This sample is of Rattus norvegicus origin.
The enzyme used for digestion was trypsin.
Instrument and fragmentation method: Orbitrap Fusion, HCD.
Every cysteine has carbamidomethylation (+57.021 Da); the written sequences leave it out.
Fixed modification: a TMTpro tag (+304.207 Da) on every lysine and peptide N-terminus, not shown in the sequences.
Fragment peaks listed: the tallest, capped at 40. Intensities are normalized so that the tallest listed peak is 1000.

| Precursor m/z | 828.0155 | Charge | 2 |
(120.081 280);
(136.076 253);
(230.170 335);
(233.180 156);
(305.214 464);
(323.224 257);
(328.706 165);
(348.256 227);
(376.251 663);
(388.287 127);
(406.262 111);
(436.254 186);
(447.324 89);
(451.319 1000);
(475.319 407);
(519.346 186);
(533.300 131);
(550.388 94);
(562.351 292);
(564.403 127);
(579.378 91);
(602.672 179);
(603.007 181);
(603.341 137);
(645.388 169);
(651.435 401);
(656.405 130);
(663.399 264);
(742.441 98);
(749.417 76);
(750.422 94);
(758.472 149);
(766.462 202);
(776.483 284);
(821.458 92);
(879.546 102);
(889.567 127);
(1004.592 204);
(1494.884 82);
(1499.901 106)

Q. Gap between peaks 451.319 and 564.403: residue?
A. It works out to 113.084, which fits leucine or isoleucine (L/I) (residue mass 113.084).

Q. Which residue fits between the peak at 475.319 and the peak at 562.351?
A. The observed gap, 87.032, agrees with the residue mass of serine (S), 87.032.

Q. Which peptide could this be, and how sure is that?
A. AVSTLIDSLK, probability 99%

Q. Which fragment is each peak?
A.
305.214,tag ion
348.256,a1
376.251,b1
447.324,a2
451.319,y1
475.319,b2
562.351,b3
564.403,y2
645.388,b4-H2O
651.435,y3
663.399,b4
758.472,b5-H2O
766.462,y4
776.483,b5
879.546,y5
889.567,b6
1004.592,b7

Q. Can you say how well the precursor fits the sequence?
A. The calculated m/z equals 828.0154; accordingly, the error equals +0.1 ppm.